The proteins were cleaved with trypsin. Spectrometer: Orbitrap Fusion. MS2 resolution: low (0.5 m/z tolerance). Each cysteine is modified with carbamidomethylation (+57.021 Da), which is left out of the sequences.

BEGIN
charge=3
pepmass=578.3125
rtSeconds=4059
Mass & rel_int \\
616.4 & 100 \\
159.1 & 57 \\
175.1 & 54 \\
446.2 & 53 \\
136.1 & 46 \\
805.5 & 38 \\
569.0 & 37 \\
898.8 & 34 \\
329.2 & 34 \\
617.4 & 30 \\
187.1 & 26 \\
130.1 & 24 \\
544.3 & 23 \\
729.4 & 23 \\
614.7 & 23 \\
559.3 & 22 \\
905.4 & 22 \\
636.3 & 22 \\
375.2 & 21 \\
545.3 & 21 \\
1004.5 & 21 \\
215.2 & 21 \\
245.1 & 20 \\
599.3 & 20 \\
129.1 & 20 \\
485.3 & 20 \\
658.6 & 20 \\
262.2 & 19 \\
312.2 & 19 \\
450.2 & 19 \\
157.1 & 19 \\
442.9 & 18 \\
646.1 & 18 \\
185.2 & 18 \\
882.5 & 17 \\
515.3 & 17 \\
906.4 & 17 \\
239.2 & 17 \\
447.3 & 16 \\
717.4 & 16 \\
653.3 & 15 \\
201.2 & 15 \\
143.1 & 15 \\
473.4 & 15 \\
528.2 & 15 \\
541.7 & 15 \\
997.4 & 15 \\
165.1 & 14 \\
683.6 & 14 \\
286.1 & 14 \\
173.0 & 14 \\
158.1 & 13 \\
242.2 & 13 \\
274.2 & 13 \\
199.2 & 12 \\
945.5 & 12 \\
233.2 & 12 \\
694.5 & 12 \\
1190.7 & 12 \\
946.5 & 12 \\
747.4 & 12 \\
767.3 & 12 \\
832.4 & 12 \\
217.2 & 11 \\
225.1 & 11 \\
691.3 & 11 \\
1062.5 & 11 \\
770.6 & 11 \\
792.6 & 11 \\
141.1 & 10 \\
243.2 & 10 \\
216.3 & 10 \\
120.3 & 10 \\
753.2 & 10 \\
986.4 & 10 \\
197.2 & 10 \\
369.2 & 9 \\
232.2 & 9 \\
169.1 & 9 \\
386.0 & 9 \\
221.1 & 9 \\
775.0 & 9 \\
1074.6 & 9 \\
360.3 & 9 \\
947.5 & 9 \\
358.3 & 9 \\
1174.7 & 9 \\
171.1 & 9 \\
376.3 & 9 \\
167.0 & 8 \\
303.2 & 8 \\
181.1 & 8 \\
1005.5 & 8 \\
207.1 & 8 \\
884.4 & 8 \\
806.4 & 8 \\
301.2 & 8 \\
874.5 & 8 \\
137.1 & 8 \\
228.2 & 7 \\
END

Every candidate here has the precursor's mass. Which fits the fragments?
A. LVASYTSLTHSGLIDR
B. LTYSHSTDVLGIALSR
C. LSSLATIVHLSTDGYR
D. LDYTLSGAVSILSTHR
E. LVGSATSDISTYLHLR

Candidate B: LTYSHSTDVLGIALSR. Matches (b and y ions) = 3 for A, 12 for B, 4 for C, 4 for D and 4 for E.

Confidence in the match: 0.99
Matched peaks: 136.1 is Imm-Y, 157.1 is y1-H2O, 175.1 is y1, 187.1 is a2, 215.2 is b2, 245.1 is y2-NH3, 262.2 is y2, 375.2 is y3, 446.2 is y4, 447.3 is y4 iso1, 559.3 is y5 or b10(2+), 616.4 is y6, 617.4 is y6 iso1, 729.4 is y7, 905.4 is b8, 1004.5 is b9, 1005.5 is b9 iso1, 1174.7 is b11